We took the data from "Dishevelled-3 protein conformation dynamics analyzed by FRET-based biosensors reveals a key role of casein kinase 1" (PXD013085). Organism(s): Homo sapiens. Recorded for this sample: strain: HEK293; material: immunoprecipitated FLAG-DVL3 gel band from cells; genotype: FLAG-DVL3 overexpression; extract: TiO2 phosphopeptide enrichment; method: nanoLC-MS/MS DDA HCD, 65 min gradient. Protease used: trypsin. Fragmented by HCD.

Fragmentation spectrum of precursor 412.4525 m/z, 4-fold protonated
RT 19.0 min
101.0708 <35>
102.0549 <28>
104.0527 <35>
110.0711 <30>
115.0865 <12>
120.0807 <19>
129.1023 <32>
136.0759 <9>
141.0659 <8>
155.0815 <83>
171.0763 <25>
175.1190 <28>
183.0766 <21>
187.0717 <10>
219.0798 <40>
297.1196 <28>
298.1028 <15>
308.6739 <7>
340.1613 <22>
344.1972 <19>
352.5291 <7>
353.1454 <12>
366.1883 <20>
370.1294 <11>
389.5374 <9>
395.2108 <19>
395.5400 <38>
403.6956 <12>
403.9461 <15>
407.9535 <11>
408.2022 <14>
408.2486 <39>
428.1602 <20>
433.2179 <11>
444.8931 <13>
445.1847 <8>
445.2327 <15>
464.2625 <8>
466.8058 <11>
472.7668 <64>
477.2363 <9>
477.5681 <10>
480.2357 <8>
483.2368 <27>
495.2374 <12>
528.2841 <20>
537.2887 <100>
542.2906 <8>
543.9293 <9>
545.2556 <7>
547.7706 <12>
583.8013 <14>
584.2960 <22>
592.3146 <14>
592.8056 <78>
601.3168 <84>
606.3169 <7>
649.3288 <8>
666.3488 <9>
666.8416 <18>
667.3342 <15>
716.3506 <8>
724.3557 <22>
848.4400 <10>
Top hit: QADMQEEKNRIER
Match probability: 0.99
Runners-up: n/a
PTMs: none
Chemical formula: C65H111N23O25S
Intensity explained: 53%
Cleavages seen: 8 of 12
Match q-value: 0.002
From protein: Puromycin-sensitive aminopeptidase (NPEPPS, P55786)
Position in protein: 769-781
Order not shown by the fragments: Q1-A2, N9-E12
What each peak is: 537.2887 y8^2 | 601.3168 y9^2 | 592.8056 y9-17^2 | 472.7668 y7^2 | 408.2486 y6^2 | 104.0527 imm. M | 101.0708 a1 | 297.1196 b3-18 | 102.0549 imm. E | 175.1190 y1 | 483.2368 y11^3 | 724.3557 y11^2 | 183.0766 b2-17 | 528.2841 y8-18^2 | 428.1602 b4-18 | 344.1972 y5^2 | 666.8416 y10^2 | 298.1028 b3-17 | 408.2022 precursor-17^4 | 592.3146 y9-18^2 | 444.8931 y10^3 | 407.9535 precursor-18^4 | 187.0717 AD internal